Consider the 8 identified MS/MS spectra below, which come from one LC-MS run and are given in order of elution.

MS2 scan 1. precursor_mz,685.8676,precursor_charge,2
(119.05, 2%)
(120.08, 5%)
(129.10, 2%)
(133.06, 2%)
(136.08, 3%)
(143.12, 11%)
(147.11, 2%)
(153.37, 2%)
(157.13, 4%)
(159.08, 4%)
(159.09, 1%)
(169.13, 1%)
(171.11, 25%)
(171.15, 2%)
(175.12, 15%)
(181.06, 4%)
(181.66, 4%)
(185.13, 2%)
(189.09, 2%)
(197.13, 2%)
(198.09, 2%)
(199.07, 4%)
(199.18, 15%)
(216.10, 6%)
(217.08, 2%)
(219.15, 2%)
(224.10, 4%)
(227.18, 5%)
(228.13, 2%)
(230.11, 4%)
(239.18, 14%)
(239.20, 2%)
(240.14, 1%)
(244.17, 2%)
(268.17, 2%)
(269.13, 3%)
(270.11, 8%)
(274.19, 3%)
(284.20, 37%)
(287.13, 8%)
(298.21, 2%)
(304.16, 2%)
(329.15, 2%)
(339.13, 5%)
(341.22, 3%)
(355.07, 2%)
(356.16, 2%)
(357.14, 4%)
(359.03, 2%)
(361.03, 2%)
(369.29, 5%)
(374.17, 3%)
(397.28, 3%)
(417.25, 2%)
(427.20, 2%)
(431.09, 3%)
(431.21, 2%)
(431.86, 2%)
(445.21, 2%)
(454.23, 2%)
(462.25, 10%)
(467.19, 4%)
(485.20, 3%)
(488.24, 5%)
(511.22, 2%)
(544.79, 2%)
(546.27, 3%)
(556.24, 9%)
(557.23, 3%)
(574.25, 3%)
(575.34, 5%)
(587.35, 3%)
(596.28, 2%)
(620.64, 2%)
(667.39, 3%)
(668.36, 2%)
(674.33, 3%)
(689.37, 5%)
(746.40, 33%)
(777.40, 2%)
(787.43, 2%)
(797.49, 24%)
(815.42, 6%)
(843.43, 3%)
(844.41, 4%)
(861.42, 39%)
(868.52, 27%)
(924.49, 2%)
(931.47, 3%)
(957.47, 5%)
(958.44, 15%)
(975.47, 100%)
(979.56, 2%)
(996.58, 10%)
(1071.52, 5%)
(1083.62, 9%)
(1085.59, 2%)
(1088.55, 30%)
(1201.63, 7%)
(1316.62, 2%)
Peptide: ESASQALPGLLER
Estimated confidence: confident
Modified residues: none; Elemental formula: C58H99N17O21; Theoretical neutral mass: 1369.7201 Da; Mass error: +0.4 ppm; Order not fixed by the main ion series: E1-S2, L7-P8, G9-L10
Ions assigned:
175.12	y1
189.09	a2
199.07	b2-H2O
217.08	b2
268.17	internal LPG
270.11	b3-H2O
284.20	internal GLL
287.13	y2-NH3
304.16	y2
357.14	b4-H2O
374.17	internal SASQ
417.25	y3
485.20	b5-H2O
556.24	b6-H2O
574.25	b6
587.35	y5
667.39	y6-NH3
797.49	y7
868.52	y8
979.56	y9-NH3
996.58	y9
1083.62	y10

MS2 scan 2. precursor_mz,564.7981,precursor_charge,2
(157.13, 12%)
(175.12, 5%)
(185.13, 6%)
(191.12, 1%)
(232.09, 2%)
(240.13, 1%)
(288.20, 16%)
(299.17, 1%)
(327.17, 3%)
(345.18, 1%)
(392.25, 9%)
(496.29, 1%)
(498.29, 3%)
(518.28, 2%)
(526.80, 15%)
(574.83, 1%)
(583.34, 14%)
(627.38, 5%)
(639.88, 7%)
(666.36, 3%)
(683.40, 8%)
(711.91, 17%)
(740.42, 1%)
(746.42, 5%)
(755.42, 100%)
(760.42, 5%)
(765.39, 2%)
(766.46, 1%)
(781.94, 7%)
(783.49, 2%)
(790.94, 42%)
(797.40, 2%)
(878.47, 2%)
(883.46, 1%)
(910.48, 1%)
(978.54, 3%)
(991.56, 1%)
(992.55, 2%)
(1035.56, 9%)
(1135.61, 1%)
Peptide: AFLMYVTQR
Estimated confidence: fairly confident
Modified residues: none; Elemental formula: C52H81N13O13S; Theoretical neutral mass: 1127.5798 Da; Mass error: +1.7 ppm; Order not fixed by the main ion series: A1-F2, Y5-Q8
Ions assigned:
175.12	y1
191.12	a2
666.36	y5
797.40	y6
910.48	y7

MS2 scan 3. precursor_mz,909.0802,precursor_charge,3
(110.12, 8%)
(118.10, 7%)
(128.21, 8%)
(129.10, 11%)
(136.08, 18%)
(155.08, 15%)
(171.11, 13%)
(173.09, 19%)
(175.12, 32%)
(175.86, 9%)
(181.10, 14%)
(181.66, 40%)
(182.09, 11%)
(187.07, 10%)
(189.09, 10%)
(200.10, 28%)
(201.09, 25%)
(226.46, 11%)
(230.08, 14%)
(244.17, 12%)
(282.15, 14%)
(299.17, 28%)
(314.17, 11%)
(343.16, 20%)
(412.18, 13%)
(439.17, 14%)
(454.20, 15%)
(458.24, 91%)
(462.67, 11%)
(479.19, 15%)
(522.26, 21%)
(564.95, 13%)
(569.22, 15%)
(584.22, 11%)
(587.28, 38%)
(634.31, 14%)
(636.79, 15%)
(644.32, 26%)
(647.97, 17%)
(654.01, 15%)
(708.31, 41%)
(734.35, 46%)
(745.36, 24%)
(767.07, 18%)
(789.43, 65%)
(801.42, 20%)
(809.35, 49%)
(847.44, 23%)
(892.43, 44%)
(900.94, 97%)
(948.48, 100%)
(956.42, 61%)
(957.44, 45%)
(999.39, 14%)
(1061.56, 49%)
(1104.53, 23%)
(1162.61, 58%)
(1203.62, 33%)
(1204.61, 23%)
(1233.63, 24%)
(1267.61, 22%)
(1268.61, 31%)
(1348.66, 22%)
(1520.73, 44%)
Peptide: AELGGDLSGGYYM(ox)QPTIFTGTNNM(ox)R
Estimated confidence: fairly confident
Modified residues: oxidation on M13 and oxidation on M24; Elemental formula: C116H177N31O41S2; Theoretical neutral mass: 2724.2160 Da; Mass error: +1.0 ppm; Order not fixed by the main ion series: A1-E2, G4-Q14, P15-I17, G20-M24
Ions assigned:
136.08	immonium Y
173.09	a2
175.12	y1
201.09	b2
314.17	b3
634.31	y11^2+
708.31	y6
745.36	y7-CH4SO
809.35	y7
892.43	y8-CH4SO
956.42	y8
1267.61	y11
1268.61	y11 13C
Likely co-fragmented peptide: QAVGDDATITLFEPADR [z=2] - b2 200.10, b3 299.17, y4 458.24, y5 587.28, y6 734.35, y8 948.48, y9 1061.56, y10 1162.61, y14 1520.73

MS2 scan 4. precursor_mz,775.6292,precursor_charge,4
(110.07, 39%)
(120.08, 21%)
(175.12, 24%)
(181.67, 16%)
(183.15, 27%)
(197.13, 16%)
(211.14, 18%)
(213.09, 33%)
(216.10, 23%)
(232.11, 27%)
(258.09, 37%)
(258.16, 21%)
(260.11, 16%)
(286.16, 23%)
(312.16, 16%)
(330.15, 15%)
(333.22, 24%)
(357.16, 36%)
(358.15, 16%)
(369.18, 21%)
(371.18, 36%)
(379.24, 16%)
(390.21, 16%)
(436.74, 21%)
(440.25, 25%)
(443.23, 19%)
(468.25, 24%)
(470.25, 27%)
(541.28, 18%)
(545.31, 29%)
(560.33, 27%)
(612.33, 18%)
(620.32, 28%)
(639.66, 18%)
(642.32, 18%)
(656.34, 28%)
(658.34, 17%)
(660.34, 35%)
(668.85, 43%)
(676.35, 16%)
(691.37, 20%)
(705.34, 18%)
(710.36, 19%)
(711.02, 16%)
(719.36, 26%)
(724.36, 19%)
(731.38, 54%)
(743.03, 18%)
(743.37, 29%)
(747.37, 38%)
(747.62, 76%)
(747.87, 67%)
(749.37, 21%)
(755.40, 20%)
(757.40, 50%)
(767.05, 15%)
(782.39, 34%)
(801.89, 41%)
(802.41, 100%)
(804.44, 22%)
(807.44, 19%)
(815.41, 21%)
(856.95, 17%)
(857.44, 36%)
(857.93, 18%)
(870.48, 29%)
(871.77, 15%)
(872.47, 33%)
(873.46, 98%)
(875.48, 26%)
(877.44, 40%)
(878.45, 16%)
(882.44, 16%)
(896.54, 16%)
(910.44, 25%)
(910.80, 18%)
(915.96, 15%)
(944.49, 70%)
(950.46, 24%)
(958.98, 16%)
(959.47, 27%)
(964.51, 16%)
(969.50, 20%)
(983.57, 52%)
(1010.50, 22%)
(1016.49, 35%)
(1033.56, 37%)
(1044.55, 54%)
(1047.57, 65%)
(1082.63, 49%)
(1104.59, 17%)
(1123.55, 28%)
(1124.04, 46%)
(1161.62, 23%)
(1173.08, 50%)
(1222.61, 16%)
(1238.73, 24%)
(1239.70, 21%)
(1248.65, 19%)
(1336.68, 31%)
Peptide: LPC(cam)VWVVDVDSVQHEPSAHAAAADVEAAR
Estimated confidence: confident
Modified residues: carbamidomethylation on C3; Elemental formula: C134H207N39O44S; Theoretical neutral mass: 3098.4880 Da; Mass error: -0.1 ppm; Order not fixed by the main ion series: S11-Q13, H14-E15, S17-A18, V25-A28
Ions assigned:
110.07	immonium H
175.12	y1
183.15	a2
211.14	b2
357.16	internal PC(cam)V
371.18	b3
470.25	b4
541.28	y11^2+
545.31	y5
620.32	y13^2+
639.66	y19^3+
642.32	y6-H2O
656.34	b5
660.34	y6
668.85	y14^2+
711.02	y21^3+
719.36	b19^3+
724.36	y15-H2O^2+
731.38	y7
743.03	b20^3+
743.37	b20^3+ 13C
747.37	y28^4+
747.62	y28^4+ 13C
747.87	y28^4+ 13C2
749.37	y22^3+
755.40	b6
782.39	y23^3+
801.89	y16^2+
802.41	y8
815.41	y24^3+
873.46	y9
877.44	y25^3+
882.44	b15^2+
944.49	y10
950.46	y19-NH3^2+
958.98	y19^2+
969.50	b8
1016.49	y20^2+
1123.55	y22^2+
1173.08	y23^2+
1222.61	y24^2+
1336.68	y14
Likely co-fragmented peptide: GIMSGAGTALMGIGSAR [z=2] - y4 390.21, y7 691.37, y11 1033.56, y12 1104.59, y13 1161.62, y14 1248.65

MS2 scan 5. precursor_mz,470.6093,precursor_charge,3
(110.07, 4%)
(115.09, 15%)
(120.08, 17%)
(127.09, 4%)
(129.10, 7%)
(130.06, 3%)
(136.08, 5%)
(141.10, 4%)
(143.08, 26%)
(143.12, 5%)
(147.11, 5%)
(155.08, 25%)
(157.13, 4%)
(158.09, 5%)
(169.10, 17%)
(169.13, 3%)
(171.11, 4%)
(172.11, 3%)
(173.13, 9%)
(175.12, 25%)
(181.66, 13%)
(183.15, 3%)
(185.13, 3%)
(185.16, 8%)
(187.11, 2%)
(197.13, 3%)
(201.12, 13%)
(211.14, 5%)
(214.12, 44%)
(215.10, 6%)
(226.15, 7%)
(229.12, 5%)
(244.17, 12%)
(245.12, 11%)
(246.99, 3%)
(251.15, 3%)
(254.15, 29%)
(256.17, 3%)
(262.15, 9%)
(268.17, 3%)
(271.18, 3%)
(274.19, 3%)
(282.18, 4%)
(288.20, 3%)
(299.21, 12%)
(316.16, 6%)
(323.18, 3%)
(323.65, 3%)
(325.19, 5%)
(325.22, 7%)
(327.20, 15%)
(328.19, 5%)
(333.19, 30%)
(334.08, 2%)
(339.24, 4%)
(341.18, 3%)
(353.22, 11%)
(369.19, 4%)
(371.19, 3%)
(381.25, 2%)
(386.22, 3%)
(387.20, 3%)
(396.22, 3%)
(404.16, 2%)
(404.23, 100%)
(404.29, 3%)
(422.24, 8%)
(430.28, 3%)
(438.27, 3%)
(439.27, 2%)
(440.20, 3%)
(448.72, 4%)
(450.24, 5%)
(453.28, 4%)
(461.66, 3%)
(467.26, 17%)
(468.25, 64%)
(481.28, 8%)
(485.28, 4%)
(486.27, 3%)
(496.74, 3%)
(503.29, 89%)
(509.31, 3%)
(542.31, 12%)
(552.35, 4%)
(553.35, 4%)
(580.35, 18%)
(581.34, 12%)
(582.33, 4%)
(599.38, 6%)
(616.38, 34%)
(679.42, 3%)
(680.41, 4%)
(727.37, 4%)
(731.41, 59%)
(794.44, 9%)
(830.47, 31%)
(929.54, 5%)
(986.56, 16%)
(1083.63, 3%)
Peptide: AAALPGVVDIVAASR
Estimated confidence: confident
Modified residues: none; Elemental formula: C62H108N18O19; Theoretical neutral mass: 1408.8038 Da; Mass error: +1.6 ppm; Order not fixed by the main ion series: none
Ions assigned:
115.09	a2
127.09	internal PG-CO
143.08	b2
143.12	internal VA-CO
155.08	internal PG
157.13	internal AL-CO
158.09	y1-NH3
171.11	internal VA
175.12	y1
183.15	internal LP-CO
185.13	internal AL
187.11	internal VD-CO
201.12	internal DI-CO
211.14	internal LP
214.12	b3
215.10	internal VD
229.12	internal DI
245.12	y2-NH3
254.15	internal PGV
256.17	internal AAL
262.15	y2
268.17	internal LPG
282.18	internal ALP
299.21	a4
316.16	y3-NH3
327.20	b4
328.19	internal VDI
333.19	y3
353.22	internal AALP
386.22	y4-H2O
387.20	y4-NH3
404.23	y4
468.25	internal PGVVD
481.28	b6
485.28	y5-H2O
486.27	y5-NH3
503.29	y5
542.31	y11^2+
552.35	a7
580.35	b7
616.38	y6
731.41	y7
794.44	b9
830.47	y8
929.54	y9
986.56	y10

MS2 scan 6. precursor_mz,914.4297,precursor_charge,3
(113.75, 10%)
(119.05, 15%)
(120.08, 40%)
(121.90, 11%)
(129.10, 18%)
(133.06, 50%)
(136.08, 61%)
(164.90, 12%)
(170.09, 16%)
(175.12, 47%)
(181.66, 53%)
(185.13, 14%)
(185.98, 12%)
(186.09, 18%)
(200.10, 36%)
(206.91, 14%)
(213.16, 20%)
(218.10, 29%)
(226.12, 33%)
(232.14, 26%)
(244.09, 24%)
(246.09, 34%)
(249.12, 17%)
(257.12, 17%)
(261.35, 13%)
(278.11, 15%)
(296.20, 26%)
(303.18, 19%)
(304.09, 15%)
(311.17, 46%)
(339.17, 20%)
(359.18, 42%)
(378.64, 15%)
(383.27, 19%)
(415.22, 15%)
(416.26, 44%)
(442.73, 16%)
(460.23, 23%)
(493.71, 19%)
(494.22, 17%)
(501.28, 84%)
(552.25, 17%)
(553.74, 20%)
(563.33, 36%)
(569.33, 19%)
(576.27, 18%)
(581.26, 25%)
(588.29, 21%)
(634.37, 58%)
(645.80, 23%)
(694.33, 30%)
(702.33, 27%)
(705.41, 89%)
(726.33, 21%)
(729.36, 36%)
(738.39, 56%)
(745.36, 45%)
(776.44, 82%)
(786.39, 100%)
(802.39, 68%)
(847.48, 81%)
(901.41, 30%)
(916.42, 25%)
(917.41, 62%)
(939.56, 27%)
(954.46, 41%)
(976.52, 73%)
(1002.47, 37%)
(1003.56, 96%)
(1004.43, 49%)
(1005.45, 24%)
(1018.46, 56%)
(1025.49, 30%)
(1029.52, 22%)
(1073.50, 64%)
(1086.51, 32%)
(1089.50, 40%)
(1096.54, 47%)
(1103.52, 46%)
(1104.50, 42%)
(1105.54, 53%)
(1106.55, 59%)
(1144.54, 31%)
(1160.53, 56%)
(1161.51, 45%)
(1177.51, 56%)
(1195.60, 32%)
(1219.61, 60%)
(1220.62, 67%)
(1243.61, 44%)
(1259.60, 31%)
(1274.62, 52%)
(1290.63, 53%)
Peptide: QAGVAGGC(cam)MTAVYNAANEEAAAAFLAGR
Estimated confidence: confident
Modified residues: carbamidomethylation on C8; Elemental formula: C115H181N35O39S2; Theoretical neutral mass: 2740.2697 Da; Mass error: -0.9 ppm; Order not fixed by the main ion series: Q1-A2, V4-A11, V12-A15, N17-E18
Ions assigned:
120.08	immonium F
136.08	immonium Y
175.12	y1
186.09	internal AGG
200.10	b2
232.14	y2
257.12	b3
303.18	y3
339.17	b4-NH3
416.26	y4
563.33	y5
634.37	y6
705.41	y7
729.36	y15-H2O^2+
776.44	y8
847.48	y9
976.52	y10
1004.43	b11
1219.61	y12
1220.62	y12 13C
1290.63	y13

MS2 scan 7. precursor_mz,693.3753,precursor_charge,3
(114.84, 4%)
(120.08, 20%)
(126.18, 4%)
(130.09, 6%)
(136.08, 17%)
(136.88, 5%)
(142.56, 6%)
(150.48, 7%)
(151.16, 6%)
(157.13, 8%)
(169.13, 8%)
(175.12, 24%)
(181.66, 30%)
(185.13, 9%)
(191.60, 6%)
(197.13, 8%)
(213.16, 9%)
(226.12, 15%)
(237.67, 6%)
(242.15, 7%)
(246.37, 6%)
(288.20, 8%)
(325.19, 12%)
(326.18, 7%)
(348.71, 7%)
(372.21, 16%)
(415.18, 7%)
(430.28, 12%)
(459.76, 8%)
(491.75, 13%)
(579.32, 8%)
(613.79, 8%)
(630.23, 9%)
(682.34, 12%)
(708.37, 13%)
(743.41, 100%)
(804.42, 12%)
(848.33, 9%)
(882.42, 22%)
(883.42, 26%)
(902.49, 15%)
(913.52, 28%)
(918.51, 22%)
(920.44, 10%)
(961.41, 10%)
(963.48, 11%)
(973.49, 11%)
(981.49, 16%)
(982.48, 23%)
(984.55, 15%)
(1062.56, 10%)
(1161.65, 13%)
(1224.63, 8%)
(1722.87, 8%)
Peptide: APTTDPVAEVLAGLPTDAAIR
Estimated confidence: fairly confident
Modified residues: none; Elemental formula: C91H152N24O31; Theoretical neutral mass: 2077.1055 Da; Mass error: -0.7 ppm; Order not fixed by the main ion series: A1-V7, A8-E9, G13-L14, P15-D17
Ions assigned:
175.12	y1
242.15	a3
288.20	y2
372.21	y7^2+
415.18	internal PTTD
430.28	y4
682.34	b7
743.41	y7
882.42	b9
913.52	y9
963.48	b10-H2O
981.49	b10
984.55	y10

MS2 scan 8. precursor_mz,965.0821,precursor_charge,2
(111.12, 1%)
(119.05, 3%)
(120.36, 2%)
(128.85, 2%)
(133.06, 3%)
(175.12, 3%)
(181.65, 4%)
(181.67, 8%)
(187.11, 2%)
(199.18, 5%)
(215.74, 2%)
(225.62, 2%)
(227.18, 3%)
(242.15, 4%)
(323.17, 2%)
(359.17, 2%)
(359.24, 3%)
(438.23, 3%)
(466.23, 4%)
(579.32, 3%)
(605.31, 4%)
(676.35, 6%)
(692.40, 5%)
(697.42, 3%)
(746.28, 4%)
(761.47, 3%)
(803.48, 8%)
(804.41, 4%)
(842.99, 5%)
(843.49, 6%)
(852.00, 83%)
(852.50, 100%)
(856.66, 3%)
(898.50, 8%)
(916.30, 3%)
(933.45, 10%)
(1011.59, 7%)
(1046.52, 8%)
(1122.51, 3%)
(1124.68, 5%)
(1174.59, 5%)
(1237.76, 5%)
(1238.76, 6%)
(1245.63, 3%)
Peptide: ILPPDGVLLLHTITGLTR
Estimated confidence: confident
Modified residues: none; Elemental formula: C89H153N23O24; Theoretical neutral mass: 1928.1459 Da; Mass error: +2.0 ppm; Order not fixed by the main ion series: P4-D5, G6-V7, T12-T17
Ions assigned:
175.12	y1
199.18	a2
227.18	b2
466.23	internal PPDGV
692.40	b7
697.42	y13^2+
761.47	y7
803.48	y15^2+
842.99	y16-H2O^2+
843.49	y16-NH3^2+
852.00	y16^2+
852.50	y16^2+ 13C
898.50	y8
1011.59	y9
1124.68	y10
1237.76	y11
1238.76	y11 13C

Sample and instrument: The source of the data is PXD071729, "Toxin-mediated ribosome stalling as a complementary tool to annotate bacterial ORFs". The sample was prepared from Mycobacterium tuberculosis H37Rv. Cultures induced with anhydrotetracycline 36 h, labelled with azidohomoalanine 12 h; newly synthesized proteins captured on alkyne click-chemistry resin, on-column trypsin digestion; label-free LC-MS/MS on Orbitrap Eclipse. Proteins were proteolysed with trypsin. For these measurements the instrument was Orbitrap Eclipse.